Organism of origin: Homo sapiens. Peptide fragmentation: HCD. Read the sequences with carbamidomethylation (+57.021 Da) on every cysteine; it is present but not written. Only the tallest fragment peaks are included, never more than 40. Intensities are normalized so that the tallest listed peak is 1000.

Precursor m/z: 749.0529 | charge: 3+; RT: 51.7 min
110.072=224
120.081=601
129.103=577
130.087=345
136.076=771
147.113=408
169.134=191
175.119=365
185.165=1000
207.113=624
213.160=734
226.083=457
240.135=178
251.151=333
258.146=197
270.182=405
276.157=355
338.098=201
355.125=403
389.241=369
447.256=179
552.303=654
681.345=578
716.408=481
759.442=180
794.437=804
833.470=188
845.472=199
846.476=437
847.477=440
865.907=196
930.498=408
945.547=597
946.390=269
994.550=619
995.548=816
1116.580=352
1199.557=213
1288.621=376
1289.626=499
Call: [Gln->pyro-Glu]-QALADIRENEQSLLEYLEK
P(correct): 90%
Precursor mass error: +4.2 ppm; Matched intensity: 33%; Source protein: DNA mismatch repair protein Msh6 (MSH6, P52701); Residues: 939-957; Taxon: Homo sapiens; Measured neutral mass: 2244.137 Da; Order not shown by the fragments: Q1-Q11, S12-L13
Annotated peaks:
129.103  y1-H2O
130.087  y1-NH3
136.076  immonium Y
147.113  y1
258.146  y2-H2O
276.157  y2
389.241  y3
552.303  y4
681.345  y5
794.437  y6
994.550  y8